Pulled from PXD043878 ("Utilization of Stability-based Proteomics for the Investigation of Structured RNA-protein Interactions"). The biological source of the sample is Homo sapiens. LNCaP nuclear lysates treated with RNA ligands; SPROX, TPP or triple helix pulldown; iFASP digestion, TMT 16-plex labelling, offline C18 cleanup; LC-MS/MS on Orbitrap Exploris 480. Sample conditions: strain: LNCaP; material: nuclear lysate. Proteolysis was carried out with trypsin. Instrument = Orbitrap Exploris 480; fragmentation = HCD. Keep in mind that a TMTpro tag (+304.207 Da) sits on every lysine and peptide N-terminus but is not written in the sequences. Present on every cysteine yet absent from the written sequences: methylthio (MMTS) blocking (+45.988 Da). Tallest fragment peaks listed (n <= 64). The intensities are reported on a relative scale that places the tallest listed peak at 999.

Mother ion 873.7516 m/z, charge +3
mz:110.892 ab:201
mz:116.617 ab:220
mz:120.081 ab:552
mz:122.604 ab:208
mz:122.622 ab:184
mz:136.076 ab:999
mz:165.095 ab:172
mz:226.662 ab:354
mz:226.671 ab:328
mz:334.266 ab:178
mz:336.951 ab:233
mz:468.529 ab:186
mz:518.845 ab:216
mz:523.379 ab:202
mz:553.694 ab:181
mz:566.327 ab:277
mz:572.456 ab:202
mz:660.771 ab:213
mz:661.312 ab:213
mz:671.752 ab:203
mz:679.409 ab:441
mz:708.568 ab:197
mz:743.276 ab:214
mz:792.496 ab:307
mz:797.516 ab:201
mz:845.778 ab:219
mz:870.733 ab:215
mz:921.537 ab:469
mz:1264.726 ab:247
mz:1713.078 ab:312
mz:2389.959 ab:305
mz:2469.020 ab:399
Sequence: NFLIEPFVPHSQAEEFYVC [85%]
PTMs: only the fixed ones
Molecular formula: C116[13C]7H176N24[15N]2O33S2
Calculated mass: 2618.2510 Da
Explained intensity: 36%
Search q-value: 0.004
Protein: ATP-citrate synthase (ACLY, P53396)
Protein positions: 104-122
Peptide ends: one end was not made by the enzyme
Order taken from the database: N1-F2, P6-V8, P9-C19
Assignments: 120.08 [imm(F)], 136.08 [imm(Y)], 566.33 [b2], 679.41 [b3], 792.50 [b4], 921.54 [b5], 1264.73 [b8]